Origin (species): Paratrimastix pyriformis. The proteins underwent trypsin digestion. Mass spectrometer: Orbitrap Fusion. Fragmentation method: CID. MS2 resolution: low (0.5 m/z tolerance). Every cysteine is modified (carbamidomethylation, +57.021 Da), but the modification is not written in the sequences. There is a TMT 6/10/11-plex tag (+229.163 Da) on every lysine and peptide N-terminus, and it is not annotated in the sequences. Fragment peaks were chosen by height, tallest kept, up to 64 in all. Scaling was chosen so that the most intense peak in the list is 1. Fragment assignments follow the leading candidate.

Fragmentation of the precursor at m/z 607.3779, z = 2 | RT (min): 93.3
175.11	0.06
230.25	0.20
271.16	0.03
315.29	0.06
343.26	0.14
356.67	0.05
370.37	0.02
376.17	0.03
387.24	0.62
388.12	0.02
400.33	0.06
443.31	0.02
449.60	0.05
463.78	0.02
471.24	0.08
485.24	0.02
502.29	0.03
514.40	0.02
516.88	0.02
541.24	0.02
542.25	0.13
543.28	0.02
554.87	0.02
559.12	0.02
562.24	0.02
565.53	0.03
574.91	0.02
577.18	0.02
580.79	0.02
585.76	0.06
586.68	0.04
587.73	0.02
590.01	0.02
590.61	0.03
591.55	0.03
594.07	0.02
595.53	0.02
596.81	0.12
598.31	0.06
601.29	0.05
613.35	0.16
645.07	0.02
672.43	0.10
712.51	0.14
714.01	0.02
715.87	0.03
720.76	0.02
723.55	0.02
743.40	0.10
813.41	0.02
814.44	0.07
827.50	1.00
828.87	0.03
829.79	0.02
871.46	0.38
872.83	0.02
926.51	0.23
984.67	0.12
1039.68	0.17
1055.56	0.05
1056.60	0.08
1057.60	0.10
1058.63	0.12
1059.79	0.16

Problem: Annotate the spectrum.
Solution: 175.11 -> y1+ +R; 387.24 -> y3+ +VI; 502.29 -> y4+ +D; 601.29 -> y5+ +V; 672.43 -> y6+ +A; 743.40 -> y7+ +A; 814.44 -> y8+ +A; 871.46 -> y9+ +G; 343.26 -> b1+ +L; 400.33 -> b2+ +G; 471.24 -> b3+ +A; 542.25 -> b4+ +A; 613.35 -> b5+ +A; 712.51 -> b6+ +V; 827.50 -> b7+ +D; 926.51 -> b8+ +V; 1039.68 -> b9+ +I; 271.16 -> y2-NH3+; 485.24 -> y4-NH3+; 315.29 -> a1+; 443.31 -> a3+; 598.31 -> prec-H2O++; 388.12 -> y3+ isotope; 543.28 -> b4+ isotope

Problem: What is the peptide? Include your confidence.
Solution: LGAAAVDVIR
ID confidence: almost certain

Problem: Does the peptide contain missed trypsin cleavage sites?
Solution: The peptide contains none.

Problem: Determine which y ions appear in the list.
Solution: y1, y3, y4, y5, y6, y7, y8 and y9.